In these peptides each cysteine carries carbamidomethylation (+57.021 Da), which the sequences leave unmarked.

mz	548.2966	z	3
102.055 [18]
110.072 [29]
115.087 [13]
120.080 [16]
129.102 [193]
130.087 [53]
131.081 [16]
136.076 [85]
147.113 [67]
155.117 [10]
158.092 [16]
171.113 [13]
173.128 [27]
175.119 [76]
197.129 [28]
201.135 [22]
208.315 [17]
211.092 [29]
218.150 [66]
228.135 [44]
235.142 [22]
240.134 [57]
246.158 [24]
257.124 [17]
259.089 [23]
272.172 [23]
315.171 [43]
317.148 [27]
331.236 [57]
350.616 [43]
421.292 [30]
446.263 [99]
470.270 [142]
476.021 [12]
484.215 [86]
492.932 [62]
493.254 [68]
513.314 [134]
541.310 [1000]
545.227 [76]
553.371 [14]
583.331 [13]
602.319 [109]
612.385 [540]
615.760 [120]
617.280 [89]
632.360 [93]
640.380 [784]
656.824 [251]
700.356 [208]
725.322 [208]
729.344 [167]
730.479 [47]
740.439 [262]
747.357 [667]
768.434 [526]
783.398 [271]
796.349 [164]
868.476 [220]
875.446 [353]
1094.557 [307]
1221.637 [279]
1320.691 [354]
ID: RAELAVQKGEDDLAK
Estimated confidence: 0.99
Modifications: none | Formula: C69H119N21O25 | Calculated monoisotopic mass: 1641.8686 Da | Mass error: -0.4 ppm | Intensity explained: 62% | Organism: Chlamydomonas reinhardtii | Neutral mass: 1641.868 Da | Order not fixed by the main ion series: R1-L4, G9-D11
Ions assigned: y1 = 147.113, y2 = 218.150, y3 = 331.236, y4 = 446.263, y7 = 747.357, y8 = 875.446, b4 = 470.270, b5 = 541.310, b6 = 640.380, b7 = 768.434, b12^2 = 656.824, y1-18 = 129.102, y1-17 = 130.087, y7-18 = 729.344, y9-18^2 = 493.254, a5 = 513.314, a6 = 612.385, a7 = 740.439, internal AV = 171.113, internal VQ = 228.135, E immonium = 102.055

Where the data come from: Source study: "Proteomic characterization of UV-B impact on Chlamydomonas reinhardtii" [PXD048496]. Source organism: Chlamydomonas reinhardtii. Recorded for this sample: material: cells, membrane-enriched pellet; treatment: control (UV-B blocked); time: 16 h; medium: High Salt Medium. The proteins underwent trypsin digestion. Recorded on Q Exactive HF.